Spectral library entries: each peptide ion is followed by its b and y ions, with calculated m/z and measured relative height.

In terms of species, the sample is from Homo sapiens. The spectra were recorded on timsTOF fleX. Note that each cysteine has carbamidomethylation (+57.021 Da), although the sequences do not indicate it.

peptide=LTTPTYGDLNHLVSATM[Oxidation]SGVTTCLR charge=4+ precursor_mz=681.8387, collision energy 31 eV
[325.6682] 47 (y5++)
[448.2337] 39 (y3)
[514.2872] 22 (b5)
[520.7468] 25 (y9++)
[549.2814] 58 (y4)
[650.3052] 24 (y12++)
[650.3290] 100 (y5)
[677.3505] 37 (b6)
[699.8394] 34 (y13++)
[713.3723] 32 (b13++)
[734.3719] 30 (b7)
[749.3975] 30 (y6)
[756.3815] 36 (y14++)
[756.8883] 46 (b14++)
[806.4189] 30 (y7)
[842.9307] 35 (b16++)
[881.9324] 27 (y16++)
[893.4509] 42 (y8)
[938.4744] 36 (y17++)
[959.9644] 25 (b18++)
[962.4830] 13 (b9)
[1024.4987] 27 (y19++)
[1076.5259] 40 (b10)
[1106.0303] 15 (y20++)
[1299.6031] 5 (y12)

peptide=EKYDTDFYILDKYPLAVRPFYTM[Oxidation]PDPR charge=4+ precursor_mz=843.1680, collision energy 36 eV
[272.1717] 67 (y2)
[421.2082] 58 (b3)
[536.2351] 23 (b4)
[648.3137] 100 (y10++)
[733.3665] 86 (y12++)
[838.4349] 54 (y14++)
[847.9011] 78 (b13++)
[896.4274] 90 (b14++)
[919.9666] 65 (y15++)
[1041.5275] 60 (y17++)
[1062.4415] 10 (b8)
[1098.0696] 93 (y18++)
[1139.5190] 57 (y9)
[1175.5255] 24 (b9)

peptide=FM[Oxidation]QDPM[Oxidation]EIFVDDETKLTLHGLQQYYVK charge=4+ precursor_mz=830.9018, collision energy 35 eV
[295.1111] 44 (b2)
[538.1966] 60 (b4)
[635.2494] 44 (b5)
[731.9062] 100 (y12++)
[782.2848] 43 (b6)
[828.4250] 38 (y6)
[911.3274] 44 (b7)
[968.5124] 41 (y16++)
[998.5306] 72 (y8)
[1026.0259] 78 (y17++)
[1075.5601] 63 (y18++)
[1149.0942] 41 (y19++)
[1171.4799] 46 (b9)

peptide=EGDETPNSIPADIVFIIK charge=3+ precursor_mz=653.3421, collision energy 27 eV
[508.3130] 83 (y9++)
[532.1885] 60 (b5)
[619.4178] 62 (y5)
[732.5018] 12 (y6)
[743.2842] 10 (b7)
[764.4427] 100 (y14++)
[830.3163] 100 (b8)
[918.5659] 47 (y8)
[943.4003] 45 (b9)
[1015.6187] 44 (y9)

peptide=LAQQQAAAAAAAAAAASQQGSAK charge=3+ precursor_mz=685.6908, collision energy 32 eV
[459.7356] 100 (y10++)
[490.2620] 39 (y5)
[569.3042] 73 (b5)
[618.3206] 27 (y6)
[640.3413] 49 (b6)
[705.3526] 23 (y7)
[711.3784] 35 (b7)
[776.3897] 57 (y8)
[782.4155] 69 (b8)
[847.4268] 70 (y9)
[918.4639] 52 (y10)
[924.4897] 61 (b10)
[989.5010] 52 (y11)
[1060.5382] 24 (y12)

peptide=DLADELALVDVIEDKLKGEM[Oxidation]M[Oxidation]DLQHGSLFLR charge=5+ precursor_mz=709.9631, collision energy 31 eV
[300.1554] 25 (b3)
[415.1823] 56 (b4)
[415.2376] 60 (y7++)
[435.2714] 49 (y3)
[535.8089] 100 (y9++)
[544.2249] 77 (b5)
[548.3555] 72 (y4)
[593.3224] 69 (y10++)
[657.3090] 61 (b6)
[692.4090] 97 (y6)
[728.3461] 10 (b7)
[829.4679] 56 (y7)
[833.3898] 32 (y14++)
[841.4302] 10 (b8)
[897.4373] 23 (y15++)
[940.4986] 68 (b9)
[1140.0615] 66 (y19++)
[1303.6512] 13 (y22++)

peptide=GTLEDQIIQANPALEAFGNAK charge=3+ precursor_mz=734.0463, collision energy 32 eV
[389.2143] 21 (y4)
[401.2031] 79 (b4)
[509.2718] 48 (y10++)
[516.2300] 22 (b5)
[536.2827] 27 (y5)
[566.2933] 31 (y11++)
[601.8118] 56 (y12++)
[607.3198] 32 (y6)
[644.2886] 18 (b6)
[665.8411] 52 (y13++)
[722.3832] 44 (y14++)
[736.3624] 100 (y7)
[757.3727] 36 (b7)
[849.4465] 38 (y8)
[870.4567] 22 (b8)
[920.4836] 29 (y9)
[998.5153] 6 (b9)
[1017.5364] 51 (y10)
[1069.5524] 30 (b10)
[1131.5793] 28 (y11)
[1183.5953] 24 (b11)
[1202.6165] 30 (y12)
[1330.6750] 28 (y13)

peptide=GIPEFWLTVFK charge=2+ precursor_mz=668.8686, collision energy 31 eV
[268.1656] 100 (b3)
[397.2082] 44 (b4)
[494.2973] 44 (y4)
[607.3813] 37 (y5)
[793.4607] 79 (y6)
[940.5291] 48 (y7)
[1069.5717] 37 (y8)
[1166.6245] 19 (y9)

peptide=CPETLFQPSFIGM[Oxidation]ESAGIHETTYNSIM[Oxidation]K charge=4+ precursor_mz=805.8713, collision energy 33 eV
[387.1333] 47 (b3)
[436.7128] 47 (y7++)
[487.2366] 48 (y8++)
[488.1810] 20 (b4)
[601.2650] 56 (b5)
[608.3073] 37 (y5)
[705.3401] 39 (y12++)
[748.3334] 39 (b6)
[771.3705] 18 (y6)
[784.3747] 61 (y14++)
[848.8960] 52 (y15++)
[876.3920] 43 (b7)
[922.4137] 32 (y16++)
[950.9244] 100 (y17++)
[973.4448] 26 (b8)
[973.4659] 7 (y8)
[1007.4664] 33 (y18++)
[1060.4768] 31 (b9)
[1081.0006] 22 (y19++)
[1124.5166] 26 (y20++)
[1173.0431] 39 (y21++)
[1175.0299] 39 (b21++)
[1207.5452] 14 (b10)

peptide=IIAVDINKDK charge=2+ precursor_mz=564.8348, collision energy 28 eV
[298.2125] 18 (b3)
[397.2809] 13 (b4)
[504.2776] 30 (y4)
[512.3079] 30 (b5)
[617.3617] 35 (y5)
[732.3887] 42 (y6)
[831.4570] 25 (y7)
[902.4942] 100 (y8)
[982.5568] 11 (b9)
[1015.5782] 21 (y9)

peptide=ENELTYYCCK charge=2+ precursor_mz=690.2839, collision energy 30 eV
[467.1741] 74 (y3)
[587.2672] 81 (b5)
[630.2374] 76 (y4)
[750.3304] 32 (b6)
[793.3008] 100 (y5)
[894.3484] 79 (y6)
[913.3938] 66 (b7)
[1007.4325] 31 (y7)
[1136.4751] 61 (y8)
[1250.5181] 24 (y9)

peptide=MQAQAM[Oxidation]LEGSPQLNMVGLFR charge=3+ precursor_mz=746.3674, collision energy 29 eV
[435.2714] 58 (y3)
[475.2680] 13 (y8++)
[492.2929] 69 (y4)
[587.8237] 100 (y10++)
[591.3613] 90 (y5)
[631.3397] 86 (y11++)
[659.8505] 51 (y12++)
[677.2745] 100 (b6)
[722.4018] 65 (y6)
[780.9138] 13 (y14++)
[790.3586] 58 (b7)
[836.4447] 37 (y7)
[919.4012] 14 (b8)
[949.5288] 79 (y8)
[976.4227] 32 (b9)
[1063.4547] 52 (b10)
[1077.5874] 15 (y9)
[1174.6401] 79 (y10)
[1318.6936] 48 (y12)
[1447.7362] 69 (y13)

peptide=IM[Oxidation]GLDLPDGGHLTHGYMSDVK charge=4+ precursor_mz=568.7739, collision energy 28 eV
[261.1267] 51 (b2)
[318.1482] 40 (b3)
[431.2323] 59 (b4)
[519.2397] 100 (y9++)
[546.2592] 85 (b5)
[579.2807] 73 (y5)
[644.3112] 10 (y11++)
[701.3326] 72 (y13++)
[742.3440] 31 (y6)
[758.8461] 94 (y14++)
[765.8721] 71 (b15++)
[799.3655] 84 (y7)
[807.3725] 73 (y15++)
[1037.4720] 13 (y9)

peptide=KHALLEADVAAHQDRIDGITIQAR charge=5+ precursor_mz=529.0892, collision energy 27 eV
[374.2146] 76 (y3)
[450.2823] 94 (b4)
[487.2987] 96 (y4)
[588.3464] 65 (y5)
[693.3784] 75 (y12++)
[763.4461] 54 (b7)
[797.4265] 61 (y14++)
[832.9450] 65 (y15++)
[882.4792] 100 (y16++)
[939.9927] 92 (y17++)
[977.5414] 54 (b9)